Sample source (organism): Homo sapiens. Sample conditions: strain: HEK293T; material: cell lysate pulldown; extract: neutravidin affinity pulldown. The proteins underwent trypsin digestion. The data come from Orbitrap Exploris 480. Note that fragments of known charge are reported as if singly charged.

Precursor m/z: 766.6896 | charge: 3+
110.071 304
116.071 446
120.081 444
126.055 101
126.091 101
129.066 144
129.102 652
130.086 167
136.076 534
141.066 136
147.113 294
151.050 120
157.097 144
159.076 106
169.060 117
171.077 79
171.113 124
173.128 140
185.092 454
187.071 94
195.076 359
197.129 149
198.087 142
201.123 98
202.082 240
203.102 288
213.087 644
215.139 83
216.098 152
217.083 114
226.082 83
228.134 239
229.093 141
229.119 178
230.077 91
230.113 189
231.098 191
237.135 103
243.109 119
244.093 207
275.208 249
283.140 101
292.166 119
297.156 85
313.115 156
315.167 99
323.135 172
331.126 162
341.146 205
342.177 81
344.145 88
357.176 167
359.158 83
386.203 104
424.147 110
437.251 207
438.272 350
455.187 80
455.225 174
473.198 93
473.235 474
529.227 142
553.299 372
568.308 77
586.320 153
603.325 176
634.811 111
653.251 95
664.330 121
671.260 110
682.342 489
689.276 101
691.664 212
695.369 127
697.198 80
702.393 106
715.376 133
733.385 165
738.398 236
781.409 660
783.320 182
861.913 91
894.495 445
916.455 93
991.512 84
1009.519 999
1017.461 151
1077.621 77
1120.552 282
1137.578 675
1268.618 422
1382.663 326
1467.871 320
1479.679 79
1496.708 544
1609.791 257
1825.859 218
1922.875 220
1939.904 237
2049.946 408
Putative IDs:
- (ac)-TSQNSELNNMQDLVEDYKK - probable, 85%
Modified residues: acetylation on the N-terminus | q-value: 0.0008 | Protein's organism: Homo sapiens | Precursor neutral mass: 2297.047 Da | Order not fixed by the main ion series: T1-S2, S5-E6
Fragment ions:
147.113,y1
275.208,y2
438.272,y3
553.299,y4
682.342,y5
781.409,y6
894.495,y7
1009.519,y8
1137.578,y9
1268.618,y10
634.811,y10^2
1382.663,y11
1496.708,y12
1609.791,y13
1825.859,y15
1939.904,y16
231.098,b2
359.158,b3
473.198,b4
689.276,b6
129.102,y1-H2O
130.086,y1-NH3
664.330,y5-H2O
991.512,y8-H2O
1120.552,y9-NH3
1479.679,y12-NH3
1922.875,y16-NH3
2049.946,y17-H2O
213.087,b2-H2O
341.146,b3-H2O
455.187,b4-H2O
671.260,b6-H2O
116.071,a1
203.102,a2
198.087,SQ-H2O internal
201.123,DL-CO internal
202.082,NS internal
216.098,SQ internal
217.083,SE internal
228.134,LN internal
229.093,NN internal
229.119,DL internal
243.109,QN internal
244.093,QD internal
292.166,YK internal
313.115,NSE-H2O internal
331.126,NSE internal
342.177,LNN internal
344.145,VED internal
357.176,ELN internal
136.076,immonium Y